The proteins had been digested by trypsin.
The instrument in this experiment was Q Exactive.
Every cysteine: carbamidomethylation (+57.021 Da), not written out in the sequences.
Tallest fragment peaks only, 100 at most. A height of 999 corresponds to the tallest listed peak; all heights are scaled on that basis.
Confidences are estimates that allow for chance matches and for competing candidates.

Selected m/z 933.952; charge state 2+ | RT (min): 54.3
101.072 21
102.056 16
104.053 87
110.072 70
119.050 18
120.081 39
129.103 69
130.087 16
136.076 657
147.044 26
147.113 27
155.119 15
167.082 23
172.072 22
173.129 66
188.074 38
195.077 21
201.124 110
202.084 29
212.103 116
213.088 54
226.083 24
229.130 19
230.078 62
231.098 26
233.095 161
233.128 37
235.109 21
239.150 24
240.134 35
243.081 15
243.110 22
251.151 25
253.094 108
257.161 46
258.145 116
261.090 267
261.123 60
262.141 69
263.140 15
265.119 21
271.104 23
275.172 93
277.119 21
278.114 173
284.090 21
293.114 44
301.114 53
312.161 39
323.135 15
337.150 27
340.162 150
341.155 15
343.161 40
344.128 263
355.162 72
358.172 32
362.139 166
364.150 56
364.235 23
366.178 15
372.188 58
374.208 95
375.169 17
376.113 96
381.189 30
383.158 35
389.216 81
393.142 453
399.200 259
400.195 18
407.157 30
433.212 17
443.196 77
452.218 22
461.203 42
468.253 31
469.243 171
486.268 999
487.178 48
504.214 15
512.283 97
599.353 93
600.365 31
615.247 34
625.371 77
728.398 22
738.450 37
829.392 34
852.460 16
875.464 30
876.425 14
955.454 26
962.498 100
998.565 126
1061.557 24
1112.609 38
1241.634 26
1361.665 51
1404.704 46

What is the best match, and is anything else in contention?
#1 YNDIGNEVSFEIPNQK (prob. 99%)

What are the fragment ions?
147.113 y1 +K
275.172 y2 +Q
389.216 y3 +N
486.268 y4 +P
599.353 y5 +I
728.398 y6 +E
875.464 y7 +F
962.498 y8 +S
1061.557 y9 +V
1361.665 y12 +GNE
278.114 b2 +YN
393.142 b3 +D
129.103 y1-H2O
130.087 y1-NH3
257.161 y2-H2O
258.145 y2-NH3
372.188 y3-NH3
469.243 y4-NH3
261.090 b2-NH3
376.113 b3-NH3
172.072 internal-GN
202.084 internal-ND-CO
212.103 internal-PN
230.078 internal-ND
235.109 internal-SF
243.110 internal-NQ
277.119 internal-FE
301.114 internal-GNE
340.162 internal-PNQ
343.161 internal-NDI
364.150 internal-SFE
101.072 imm(Q)
102.056 imm(E)
120.081 imm(F)
136.076 imm(Y)
Looks chimeric with: METVYENPYILIHDK (2+, m/z 932.96): y2 262.141, b3 362.139, y3 399.200, y4 512.283, y5 625.371, y6 738.450, y8 998.565, y9 1112.609